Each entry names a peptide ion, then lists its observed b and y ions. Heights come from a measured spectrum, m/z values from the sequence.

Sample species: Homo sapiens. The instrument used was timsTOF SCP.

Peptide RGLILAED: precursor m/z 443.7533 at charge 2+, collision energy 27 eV
327.214 36 b3
440.298 100 b4
447.209 22 y4
553.382 78 b5
624.419 57 b6
753.462 22 b7

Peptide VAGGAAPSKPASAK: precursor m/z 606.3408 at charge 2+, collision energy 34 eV
285.156 61 b4
356.193 33 b5
427.230 56 b6
473.272 100 y5
688.399 48 y7
785.452 97 y8
856.489 30 y9
907.500 41 b11
1041.569 47 y12

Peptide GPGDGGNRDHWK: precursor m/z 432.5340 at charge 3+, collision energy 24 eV
333.192 37 y2
470.251 26 y3
482.205 44 b10(2+)
485.236 37 y8(2+)
542.750 37 y9(2+)
571.260 100 y10(2+)
575.245 26 b11(2+)
619.787 35 y11(2+)
741.379 17 y5

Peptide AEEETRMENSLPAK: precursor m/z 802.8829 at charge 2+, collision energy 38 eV
315.203 83 y3
428.287 96 y4
629.362 50 y6
716.321 9 b6
889.445 100 y8
1045.546 9 y9
1090.447 63 b9
1290.563 73 b11

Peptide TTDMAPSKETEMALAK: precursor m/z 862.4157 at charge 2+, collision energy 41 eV
318.130 100 b3
449.170 31 b4
520.207 50 b5
533.312 75 y5
763.402 35 y7
1020.539 26 y9
1107.571 56 y10
1204.624 54 y11
1393.597 46 b13